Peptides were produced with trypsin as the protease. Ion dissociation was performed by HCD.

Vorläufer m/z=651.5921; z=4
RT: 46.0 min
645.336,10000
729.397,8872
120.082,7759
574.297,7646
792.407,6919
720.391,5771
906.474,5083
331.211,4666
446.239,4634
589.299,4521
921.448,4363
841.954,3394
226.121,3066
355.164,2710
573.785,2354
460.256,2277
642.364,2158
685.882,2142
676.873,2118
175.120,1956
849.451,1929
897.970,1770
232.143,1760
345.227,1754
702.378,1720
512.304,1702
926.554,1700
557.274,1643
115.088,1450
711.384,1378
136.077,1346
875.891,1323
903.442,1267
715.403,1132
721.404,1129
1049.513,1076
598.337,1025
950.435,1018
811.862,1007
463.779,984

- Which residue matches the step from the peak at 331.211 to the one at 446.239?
  Between the peaks lies a gap of 115.028, matching aspartate (D), for which the residue mass is 115.027.

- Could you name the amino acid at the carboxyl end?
  Residue: arginine (R).

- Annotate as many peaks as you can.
  175.120,y_1 +R
232.143,y_2 +G
331.211,y_3 +V
446.239,y_4 +D
574.297,y_5 +Q
645.336,y_6 +A
792.407,y_7 +F
921.448,y_8 +E
1049.513,y_9 +Q
573.785,y_10²⁺ +P
598.337,b_5
926.554,b_8 +KLS
463.779,b_8²⁺
512.304,b_9²⁺ +P
642.364,b_11²⁺ +PY
685.882,b_12²⁺ +S
729.397,b_13²⁺ +S
841.954,b_15²⁺ +PQ
906.474,b_16²⁺ +E
557.274,y_5-NH3
903.442,y_8-H2O
676.873,b_12-H2O²⁺
720.391,b_13-H2O²⁺
897.970,b_16-NH3²⁺
226.121,int(PQ)
355.164,int(PQE)
120.082,Imm-F
136.077,Imm-Y

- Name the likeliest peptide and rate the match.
  ARLQEKLSPPYSSPQEFAQDVGR
Probability correct: 0.99

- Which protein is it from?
  Transcription intermediary factor 1-beta (TRIM28, Q13263), residues 745 to 767.